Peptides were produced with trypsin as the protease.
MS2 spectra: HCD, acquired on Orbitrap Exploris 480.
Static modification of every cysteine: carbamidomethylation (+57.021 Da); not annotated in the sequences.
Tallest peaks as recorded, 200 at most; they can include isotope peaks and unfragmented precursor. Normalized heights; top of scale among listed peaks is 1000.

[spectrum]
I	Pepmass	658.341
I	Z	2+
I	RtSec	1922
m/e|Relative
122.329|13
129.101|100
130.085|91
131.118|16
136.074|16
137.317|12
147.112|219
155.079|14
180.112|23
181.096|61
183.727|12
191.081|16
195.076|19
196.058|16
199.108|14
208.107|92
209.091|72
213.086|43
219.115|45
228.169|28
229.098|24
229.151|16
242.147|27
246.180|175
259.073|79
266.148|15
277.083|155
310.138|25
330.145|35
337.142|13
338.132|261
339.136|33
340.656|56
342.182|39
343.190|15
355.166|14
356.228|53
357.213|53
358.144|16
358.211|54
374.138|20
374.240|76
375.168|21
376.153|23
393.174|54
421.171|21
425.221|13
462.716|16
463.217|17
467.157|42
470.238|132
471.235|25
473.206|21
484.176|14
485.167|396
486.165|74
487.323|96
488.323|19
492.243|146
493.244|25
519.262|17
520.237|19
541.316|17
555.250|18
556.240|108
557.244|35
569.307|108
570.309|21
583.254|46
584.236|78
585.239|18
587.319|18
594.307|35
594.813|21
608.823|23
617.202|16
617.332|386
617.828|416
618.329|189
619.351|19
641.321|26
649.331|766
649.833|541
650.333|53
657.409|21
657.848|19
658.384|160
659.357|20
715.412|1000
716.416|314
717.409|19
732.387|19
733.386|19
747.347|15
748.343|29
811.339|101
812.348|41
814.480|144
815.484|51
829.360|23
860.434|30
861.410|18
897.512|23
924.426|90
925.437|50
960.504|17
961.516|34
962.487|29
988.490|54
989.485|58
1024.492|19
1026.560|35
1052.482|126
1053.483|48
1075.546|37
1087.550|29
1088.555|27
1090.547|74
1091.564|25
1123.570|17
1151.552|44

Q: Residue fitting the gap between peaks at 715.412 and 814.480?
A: The difference is 99.068, which corresponds to valine (V), residue mass 99.068.

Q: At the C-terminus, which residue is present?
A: It is lysine (K).

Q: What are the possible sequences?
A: QPEM[Oxidation]VPMLQVK, near certain, 99%

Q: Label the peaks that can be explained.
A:
| m/z | ion |
|---|---|
| 147.112 | y1 +K |
| 246.180 | y2 +V |
| 374.240 | y3 +Q |
| 487.323 | y4 +L |
| 715.412 | y6 +PM |
| 358.211 | y6^2 |
| 814.480 | y7 +V |
| 961.516 | y8 +M[Oxidation] |
| 1090.547 | y9 +E |
| 594.307 | y10^2 +P |
| 829.360 | b7 |
| 129.101 | y1-H2O |
| 130.085 | y1-NH3 |
| 228.169 | y2-H2O |
| 229.151 | y2-NH3 |
| 356.228 | y3-H2O |
| 357.213 | y3-NH3 |
| 897.512 | y8-CH4SO |
| 1026.560 | y9-CH4SO |
| 208.107 | b2-H2O |
| 209.091 | b2-NH3 |
| 338.132 | b3-NH3 |
| 484.176 | b4-H2O |
| 485.167 | b4-NH3 |
| 583.254 | b5-H2O |
| 584.236 | b5-NH3 |
| 811.339 | b7-H2O |
| 924.426 | b8-H2O |
| 1052.482 | b9-H2O |
| 1151.552 | b10-H2O |
| 649.331 | precursor-H2O^2 |
| 229.098 | internal PM |
| 242.147 | internal LQ |
| 259.073 | internal EM[Oxidation]-H2O |
| 277.083 | internal EM[Oxidation] |
| 342.182 | internal PML |
| 374.138 | internal PEM[Oxidation] |
| 376.153 | internal EM[Oxidation]V |
| 470.238 | internal PMLQ |
| 473.206 | internal PEM[Oxidation]V |
| 569.307 | internal PMLQV |
| 339.136 | b3-NH3 iso1 |
| 488.323 | y4 iso1 |
| 570.309 | internal PMLQV iso1 |
| 585.239 | b5-NH3 iso1 |
| 594.813 | y10^2 iso1 |
| 649.833 | precursor-H2O^2 iso1 |
| 650.333 | precursor-H2O^2 iso2 |
| 716.416 | y6 iso1 |
| 812.348 | b7-H2O iso1 |
| 815.484 | y7 iso1 |
| 925.437 | b8-H2O iso1 |
| 1053.483 | b9-H2O iso1 |

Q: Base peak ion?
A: The m/z 715.412 peak is y6, meaning the last 6 residues (PMLQVK), charge 1+.

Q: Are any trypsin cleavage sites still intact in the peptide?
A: Count: 0.

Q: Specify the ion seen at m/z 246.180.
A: m/z 246.180 represents y2, namely the last 2 residues (VK), charge 1+.